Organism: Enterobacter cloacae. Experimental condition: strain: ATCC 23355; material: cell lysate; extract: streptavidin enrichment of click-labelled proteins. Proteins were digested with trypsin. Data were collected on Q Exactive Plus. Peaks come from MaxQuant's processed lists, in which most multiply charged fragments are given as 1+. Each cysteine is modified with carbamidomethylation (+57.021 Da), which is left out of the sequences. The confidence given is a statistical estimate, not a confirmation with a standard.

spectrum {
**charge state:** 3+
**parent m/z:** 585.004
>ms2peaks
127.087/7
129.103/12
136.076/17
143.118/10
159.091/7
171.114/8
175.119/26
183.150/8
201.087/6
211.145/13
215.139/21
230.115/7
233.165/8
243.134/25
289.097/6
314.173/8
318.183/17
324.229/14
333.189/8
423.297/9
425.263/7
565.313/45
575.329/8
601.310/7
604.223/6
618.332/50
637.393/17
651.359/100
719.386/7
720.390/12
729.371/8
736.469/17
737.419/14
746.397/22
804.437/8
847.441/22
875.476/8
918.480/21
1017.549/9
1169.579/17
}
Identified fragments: 175.119: y1 | 333.189: y3 | 618.332: y6 | 746.397: y7 | 847.441: y8 | 918.480: y9 | 1017.549: y10 | 243.134: b2 | 314.173: b3 | 637.393: b6 | 736.469: b7 | 601.310: y6-17 | 729.371: y7-17 | 215.139: a2 | 143.118: int VA-28 | 171.114: int VA | 183.150: int PL-28 | 201.087: int EA | 211.145: int PL | 230.115: int TQ | 324.229: int PLI | 423.297: int PLIV
Shortlist:
1. LEAPLIVVATQGGK[Carbamyl]SAR | 90%
Mods: carbamylation on K14
Molecular formula: C76H133N23O24
Theoretical neutral mass: 1751.9894 Da
Backbone bonds with an ion: 10 of 16
Neutral mass: 1751.990 Da
Stretches of unproven order: L1-E2, P4-I6, G12-K14, S15-A16